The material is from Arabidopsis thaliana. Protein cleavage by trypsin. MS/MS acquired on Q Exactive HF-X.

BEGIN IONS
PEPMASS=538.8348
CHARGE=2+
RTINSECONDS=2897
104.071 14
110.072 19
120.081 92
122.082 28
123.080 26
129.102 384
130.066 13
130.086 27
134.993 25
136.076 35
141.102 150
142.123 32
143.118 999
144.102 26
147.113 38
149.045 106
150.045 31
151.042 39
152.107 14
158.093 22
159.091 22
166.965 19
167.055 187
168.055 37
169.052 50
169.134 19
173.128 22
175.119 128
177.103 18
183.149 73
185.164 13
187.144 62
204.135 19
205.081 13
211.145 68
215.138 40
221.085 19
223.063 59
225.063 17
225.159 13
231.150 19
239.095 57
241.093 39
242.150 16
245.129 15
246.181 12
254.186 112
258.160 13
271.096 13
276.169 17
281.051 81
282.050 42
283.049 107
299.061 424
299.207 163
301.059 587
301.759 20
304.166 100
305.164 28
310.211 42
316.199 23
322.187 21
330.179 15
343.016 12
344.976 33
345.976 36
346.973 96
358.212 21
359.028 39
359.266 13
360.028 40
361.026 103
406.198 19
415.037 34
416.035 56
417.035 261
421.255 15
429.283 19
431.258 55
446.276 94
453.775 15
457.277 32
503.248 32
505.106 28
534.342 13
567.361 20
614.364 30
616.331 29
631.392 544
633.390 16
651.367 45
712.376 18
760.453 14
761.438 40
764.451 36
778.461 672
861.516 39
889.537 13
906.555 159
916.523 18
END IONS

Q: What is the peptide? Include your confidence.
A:
1. (cam)-IKFPLVFR [90%]

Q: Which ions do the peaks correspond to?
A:
ion	m/z
a1+	143.118
y6+	778.461
y5+	631.392
b2+	299.207
y7+	906.555
y1+	175.119
b3+	446.276
immonium F	120.081
internal PLV	310.211
y6-NH3+	761.438
internal FPLV	457.277
y5-NH3+	614.364
y5++	316.199
y1-NH3+	158.093
y2+	322.187
internal FPL	358.212
y3+	421.255
y4+	534.342
y7-NH3+	889.537

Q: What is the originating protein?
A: Large ribosomal subunit protein eL20y (RPL18AB, P51418), residues 149 to 156 (not unique: other genes encoding it, 8).

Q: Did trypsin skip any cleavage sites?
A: Missed cleavage count: 1; located after K2.